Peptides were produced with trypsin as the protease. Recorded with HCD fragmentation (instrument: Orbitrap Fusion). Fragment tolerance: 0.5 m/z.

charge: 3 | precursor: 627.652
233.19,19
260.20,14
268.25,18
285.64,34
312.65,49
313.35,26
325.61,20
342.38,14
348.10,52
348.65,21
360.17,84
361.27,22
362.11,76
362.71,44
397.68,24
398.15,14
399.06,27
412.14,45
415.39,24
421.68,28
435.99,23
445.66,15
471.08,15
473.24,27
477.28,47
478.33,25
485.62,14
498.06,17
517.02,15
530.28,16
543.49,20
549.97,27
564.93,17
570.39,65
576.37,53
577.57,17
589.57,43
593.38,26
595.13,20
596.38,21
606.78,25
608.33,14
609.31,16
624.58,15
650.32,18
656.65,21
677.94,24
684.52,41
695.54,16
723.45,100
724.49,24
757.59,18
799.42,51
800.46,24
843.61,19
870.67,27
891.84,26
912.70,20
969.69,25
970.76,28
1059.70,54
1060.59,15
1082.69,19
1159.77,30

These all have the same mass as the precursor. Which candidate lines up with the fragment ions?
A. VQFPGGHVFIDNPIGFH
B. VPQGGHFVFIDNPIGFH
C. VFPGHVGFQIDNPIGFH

Best fit: B
Match counts for b and y ions: 18 for A, 20 for B and 15 for C.

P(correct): 99%
Matched peaks: 285.64 -> y5++, 360.17 -> y3, 361.27 -> y3 iso1, 362.11 -> b7++, 412.14 -> b8++, 473.24 -> y4, 485.62 -> b9++, 530.28 -> y9++, 570.39 -> y5, 576.37 -> b6, 656.65 -> b12++, 684.52 -> y6, 723.45 -> b7, 724.49 -> b7 iso1, 799.42 -> y7, 800.46 -> y7 iso1, 891.84 -> y16++, 969.69 -> b9, 1059.70 -> y9, 1060.59 -> y9 iso1, 1082.69 -> b10